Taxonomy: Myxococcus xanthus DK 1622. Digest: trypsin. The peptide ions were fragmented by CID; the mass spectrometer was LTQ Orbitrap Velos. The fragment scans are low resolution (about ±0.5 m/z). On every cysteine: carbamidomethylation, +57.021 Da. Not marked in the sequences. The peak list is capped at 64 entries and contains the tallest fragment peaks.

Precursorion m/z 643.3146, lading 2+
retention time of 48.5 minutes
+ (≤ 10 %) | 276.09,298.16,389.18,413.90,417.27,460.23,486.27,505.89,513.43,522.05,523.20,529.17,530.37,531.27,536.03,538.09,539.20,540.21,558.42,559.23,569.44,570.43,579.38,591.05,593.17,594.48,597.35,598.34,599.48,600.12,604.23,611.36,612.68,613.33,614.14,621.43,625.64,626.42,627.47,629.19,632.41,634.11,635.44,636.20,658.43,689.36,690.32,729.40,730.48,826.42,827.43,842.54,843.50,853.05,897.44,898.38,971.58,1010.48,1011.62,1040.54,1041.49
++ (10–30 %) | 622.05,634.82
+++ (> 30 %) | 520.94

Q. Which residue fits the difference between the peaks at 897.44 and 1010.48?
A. Observed difference: 113.04. Matching residue: leucine or isoleucine (L/I). Residue mass: 113.08.

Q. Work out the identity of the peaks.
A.
  276.09 b2
  505.89 y10++
  579.38 b5-H2O
  597.35 b5
  626.42 a6
  689.36 y7
  690.32 y7 isotope
  826.42 y8 or b8
  897.44 y9
  898.38 y9 isotope
  1010.48 y10

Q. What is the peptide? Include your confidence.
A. FQLAHGGDEVGR
Certainty: near certain, 99%